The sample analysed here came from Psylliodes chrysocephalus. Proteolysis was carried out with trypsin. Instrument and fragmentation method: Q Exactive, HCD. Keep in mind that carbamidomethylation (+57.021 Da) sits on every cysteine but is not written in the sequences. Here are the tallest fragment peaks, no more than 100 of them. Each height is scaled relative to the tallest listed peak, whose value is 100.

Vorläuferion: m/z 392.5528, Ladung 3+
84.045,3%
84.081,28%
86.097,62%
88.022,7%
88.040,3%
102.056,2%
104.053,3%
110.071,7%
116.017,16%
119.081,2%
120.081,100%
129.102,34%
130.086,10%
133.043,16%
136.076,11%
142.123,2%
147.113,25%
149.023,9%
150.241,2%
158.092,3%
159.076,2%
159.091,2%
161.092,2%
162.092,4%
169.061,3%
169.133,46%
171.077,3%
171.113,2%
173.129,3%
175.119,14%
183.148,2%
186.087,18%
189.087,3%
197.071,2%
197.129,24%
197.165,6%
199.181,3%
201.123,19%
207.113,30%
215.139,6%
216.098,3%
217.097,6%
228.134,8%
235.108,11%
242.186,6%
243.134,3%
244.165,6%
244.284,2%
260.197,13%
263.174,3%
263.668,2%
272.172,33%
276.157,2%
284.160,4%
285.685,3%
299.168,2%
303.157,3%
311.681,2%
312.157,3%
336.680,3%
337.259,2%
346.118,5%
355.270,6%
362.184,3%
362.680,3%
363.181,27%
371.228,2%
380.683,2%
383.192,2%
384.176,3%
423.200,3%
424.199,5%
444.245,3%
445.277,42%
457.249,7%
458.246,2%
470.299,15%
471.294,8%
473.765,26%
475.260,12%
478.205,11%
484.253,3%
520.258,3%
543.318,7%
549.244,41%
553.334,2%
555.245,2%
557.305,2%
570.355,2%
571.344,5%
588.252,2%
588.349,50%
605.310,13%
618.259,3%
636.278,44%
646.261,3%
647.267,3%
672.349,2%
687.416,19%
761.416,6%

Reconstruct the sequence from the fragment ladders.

A neutral mass of 1174.637 Da follows from the precursor at m/z 392.5528 with charge 3+.

y series, C-terminal residue first, counted from water plus a proton (19.018):
y1 147.113: +128.095 = K
y2 260.197: +113.084 = L/I
y4 445.277: +185.080 = a gap, perhaps A + N, or G + Q
y5 605.310: +160.033 = C(+57.02)
Step from the final y ion to the whole peptide (MH+): 570.33 = a gap (residues unknown)

For the b series, read from the N-terminus and start from a proton (1.007):
b2 242.186: +241.179 = a gap, perhaps K + L/I
b3 355.270: +113.084 = L/I
b4 470.299: +115.029 = D
b5 571.344: +101.045 = T

Reading, N- to C-terminus: [gap 241.179]LDTC[gap 185.080]LK (unresolved stretches are given as masses). Mass does not tell L from I, so L stands for either.

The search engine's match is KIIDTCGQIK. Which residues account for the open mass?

KI weighs 241.179, for the gap of 241.179.
GQ weighs 185.080, for the gap of 185.080.
Peptide mass: 1174.638 Da (calculated).

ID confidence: firm, 99%
Peak labels: 147.113: y1, 260.197: y2, 445.277: y4, 605.310: y5, 303.157: y5++, 242.186: b2, 355.270: b3, 470.299: b4, 571.344: b5, 129.102: y1-H2O, 130.086: y1-NH3, 371.228: y3-NH3, 337.259: b3-H2O, 169.133: b3-H2O++, 553.334: b5-H2O, 346.118: int CGQ, 84.045: Imm-Q-NH3, 84.081: Imm-K-NH3, 86.097: Imm-L/I, 88.040: Imm-D, 133.043: Imm-C(cam)